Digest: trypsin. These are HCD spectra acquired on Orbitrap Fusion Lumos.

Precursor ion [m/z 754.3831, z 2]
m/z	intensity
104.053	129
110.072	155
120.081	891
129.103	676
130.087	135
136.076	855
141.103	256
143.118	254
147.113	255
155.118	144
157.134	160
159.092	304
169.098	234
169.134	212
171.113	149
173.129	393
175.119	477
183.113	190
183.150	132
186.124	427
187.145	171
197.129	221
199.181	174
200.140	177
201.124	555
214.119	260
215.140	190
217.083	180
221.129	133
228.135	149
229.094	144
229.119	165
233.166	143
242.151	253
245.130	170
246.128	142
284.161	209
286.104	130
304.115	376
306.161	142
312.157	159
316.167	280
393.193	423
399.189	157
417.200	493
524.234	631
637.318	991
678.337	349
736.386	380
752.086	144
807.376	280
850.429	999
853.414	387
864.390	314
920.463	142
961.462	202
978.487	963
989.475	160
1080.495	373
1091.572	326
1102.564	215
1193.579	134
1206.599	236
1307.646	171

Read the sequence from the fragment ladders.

Precursor neutral mass is 1506.752 Da (m/z 754.3831, charge state 2+).

y ladder (C-terminus first), start = water + proton (19.018):
y1 175.119: +156.101 = R
y2 306.161: +131.042 = M
y3 393.193: +87.032 = S
y4 524.234: +131.041 = M
y5 637.318: +113.084 = L/I
y6 736.386: +99.068 = V
y7 850.429: +114.043 = N
y8 978.487: +128.058 = Q
y9 1091.572: +113.085 = L/I
y10 1206.599: +115.027 = D
y11 1307.646: +101.047 = T
What remains between the final y ion and the whole peptide (MH+)? 200.11 = a gap, perhaps L/I + S, or T + V

b ions: N-terminus first, starting mass one proton (1.007):
b2 201.124: +200.117 = a gap, perhaps L/I + S, or T + V
b4 417.200: +216.076 = a gap, perhaps D + T, or E + S

Combined: <200.117>TDLQNVLMSMR. These steps give only the mass of each gap. I and L are not distinguished.

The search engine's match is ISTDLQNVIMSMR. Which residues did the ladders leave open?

200.117 Da is IS, whose residues add up to 200.116.
Its calculated mass is 1506.753 Da, and the precursor gives 1506.752.

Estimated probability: 0.99
Fragment assignments: 850.429 = y7, 637.318 = y5, 978.487 = y8, 524.234 = y4, 201.124 = b2, 417.200 = b4, 175.119 = y1, 186.124 = int(NV-CO), 393.193 = y3, 173.129 = a2, 736.386 = y6, 304.115 = int(STD), 1091.572 = y9, 214.119 = int(NV), 242.151 = int(LQ), 1206.599 = y10, 284.161 = b3-H2O, 961.462 = y8-NH3, 183.113 = b2-H2O, 217.083 = int(TD), 1307.646 = y11, 229.119 = int(DL), 399.189 = b4-H2O, 306.161 = y2, 286.104 = int(STD-H2O), 104.053 = M immonium